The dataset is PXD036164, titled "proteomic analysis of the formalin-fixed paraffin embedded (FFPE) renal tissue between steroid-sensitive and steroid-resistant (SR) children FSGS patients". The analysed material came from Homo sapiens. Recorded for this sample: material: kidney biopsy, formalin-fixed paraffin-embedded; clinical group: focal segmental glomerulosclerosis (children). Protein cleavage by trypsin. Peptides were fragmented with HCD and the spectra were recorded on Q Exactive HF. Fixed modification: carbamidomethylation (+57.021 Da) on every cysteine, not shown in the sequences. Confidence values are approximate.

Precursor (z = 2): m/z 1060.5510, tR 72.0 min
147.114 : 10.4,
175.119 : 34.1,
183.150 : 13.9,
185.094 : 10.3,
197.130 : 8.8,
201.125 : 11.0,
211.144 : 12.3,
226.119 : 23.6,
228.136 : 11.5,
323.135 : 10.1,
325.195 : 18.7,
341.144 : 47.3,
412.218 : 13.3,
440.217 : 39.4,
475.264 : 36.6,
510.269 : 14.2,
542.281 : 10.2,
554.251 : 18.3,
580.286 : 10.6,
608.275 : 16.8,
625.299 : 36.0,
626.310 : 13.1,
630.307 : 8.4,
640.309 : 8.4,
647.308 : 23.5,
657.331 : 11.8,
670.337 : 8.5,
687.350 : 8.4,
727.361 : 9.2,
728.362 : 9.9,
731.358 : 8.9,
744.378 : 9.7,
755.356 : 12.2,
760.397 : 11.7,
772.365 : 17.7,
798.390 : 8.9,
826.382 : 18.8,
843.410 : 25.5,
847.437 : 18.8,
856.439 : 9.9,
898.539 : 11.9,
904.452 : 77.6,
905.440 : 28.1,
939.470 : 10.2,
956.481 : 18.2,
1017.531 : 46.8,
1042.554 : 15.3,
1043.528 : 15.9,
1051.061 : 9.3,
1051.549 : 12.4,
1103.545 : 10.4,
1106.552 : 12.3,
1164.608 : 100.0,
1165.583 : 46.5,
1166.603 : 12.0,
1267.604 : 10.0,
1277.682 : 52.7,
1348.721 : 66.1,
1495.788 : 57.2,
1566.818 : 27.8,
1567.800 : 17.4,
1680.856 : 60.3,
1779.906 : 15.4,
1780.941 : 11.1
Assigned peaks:
  175.119 y1 +R
  475.264 y4 +QAT
  647.308 y6 +GD
  760.397 y7 +L
  847.437 y8 +S
  904.452 y9 +G
  1017.531 y10 +I
  1164.608 y11 +F
  1277.682 y12 +I
  1348.721 y13 +A
  1495.788 y14 +F
  1566.818 y15 +A
  1680.856 y16 +N
  1779.906 y17 +V
  341.144 b3 +DPQ
  440.217 b4 +V
  554.251 b5 +N
  625.299 b6 +A
  772.365 b7 +F
  843.410 b8 +A
  956.481 b9 +I
  1103.545 b10 +F
  323.135 b3-18
  608.275 b6-17
  826.382 b8-17
  939.470 b9-17
  185.094 a2
  412.218 a4
  1051.549 parent-18^2+
  201.125 int SL
  226.119 int PQ
  228.136 int QV
  510.269 int PQVNA
  657.331 int PQVNAF
Leading candidate: DPQVNAFAIFIGSLGDQATR
P(correct): 0.99
PTMs: none | Precursor error: +8.3 ppm | Matched intensity: 72% | Cleavages seen: 14 of 19 | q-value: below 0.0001 | Source protein: von Willebrand factor A domain-containing protein 8 (VWA8, A3KMH1) | Protein positions: 1851-1870 | Observed mass: 2119.087 Da